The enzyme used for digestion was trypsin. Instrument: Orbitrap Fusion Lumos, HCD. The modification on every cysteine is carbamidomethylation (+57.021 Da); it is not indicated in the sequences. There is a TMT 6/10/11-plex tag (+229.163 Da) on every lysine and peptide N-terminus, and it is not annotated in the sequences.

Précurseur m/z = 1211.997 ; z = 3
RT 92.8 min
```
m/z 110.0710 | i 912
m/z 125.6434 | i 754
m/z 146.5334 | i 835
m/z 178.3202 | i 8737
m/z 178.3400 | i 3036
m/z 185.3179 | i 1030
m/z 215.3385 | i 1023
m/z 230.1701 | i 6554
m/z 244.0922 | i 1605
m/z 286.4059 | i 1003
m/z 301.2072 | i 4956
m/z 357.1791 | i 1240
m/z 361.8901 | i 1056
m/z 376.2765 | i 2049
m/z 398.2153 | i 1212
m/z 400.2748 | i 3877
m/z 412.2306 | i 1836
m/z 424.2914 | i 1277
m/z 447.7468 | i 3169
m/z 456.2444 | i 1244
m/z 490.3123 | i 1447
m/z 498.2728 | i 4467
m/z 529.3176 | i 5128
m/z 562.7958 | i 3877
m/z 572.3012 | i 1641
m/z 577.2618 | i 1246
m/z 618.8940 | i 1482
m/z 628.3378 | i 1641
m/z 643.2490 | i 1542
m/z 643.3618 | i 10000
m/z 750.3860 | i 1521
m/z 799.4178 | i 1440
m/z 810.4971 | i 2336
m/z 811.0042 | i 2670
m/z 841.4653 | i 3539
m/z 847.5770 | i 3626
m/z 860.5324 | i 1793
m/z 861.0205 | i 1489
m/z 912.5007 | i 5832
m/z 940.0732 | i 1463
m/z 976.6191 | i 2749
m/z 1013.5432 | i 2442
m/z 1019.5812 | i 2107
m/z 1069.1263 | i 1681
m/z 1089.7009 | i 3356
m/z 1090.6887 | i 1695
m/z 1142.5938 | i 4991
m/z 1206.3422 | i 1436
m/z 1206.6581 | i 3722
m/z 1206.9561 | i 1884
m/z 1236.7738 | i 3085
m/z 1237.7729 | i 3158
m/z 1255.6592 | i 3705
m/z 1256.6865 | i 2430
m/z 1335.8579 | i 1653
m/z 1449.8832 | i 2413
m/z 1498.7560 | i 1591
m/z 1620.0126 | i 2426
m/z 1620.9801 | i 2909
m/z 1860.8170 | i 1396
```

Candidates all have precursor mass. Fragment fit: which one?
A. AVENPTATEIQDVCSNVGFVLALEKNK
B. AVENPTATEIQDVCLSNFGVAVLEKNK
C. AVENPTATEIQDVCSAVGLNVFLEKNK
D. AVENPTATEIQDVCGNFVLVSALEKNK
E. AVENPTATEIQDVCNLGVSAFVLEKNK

Option C. How many b and y ions does each candidate match? 16 for A, 16 for B, 20 for C, 16 for D and 17 for E.

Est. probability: 99%
Peak annotations:
376.2765: y1
490.3123: y2
847.5770: y3
424.2914: y3++
976.6191: y4
1089.7009: y5
1236.7738: y6
618.8940: y6++
1449.8832: y8
810.4971: y10++
301.2072: b1
400.2748: b2
529.3176: b3
643.3618: b4
841.4653: b6
912.5007: b7
1013.5432: b8
1142.5938: b9
1255.6592: b10
1498.7560: b12
244.0922: internal EN
357.1791: internal IQD
456.2444: internal IQDV
230.1701: tag ion
811.0042: y10++ isotope
1237.7729: y6 isotope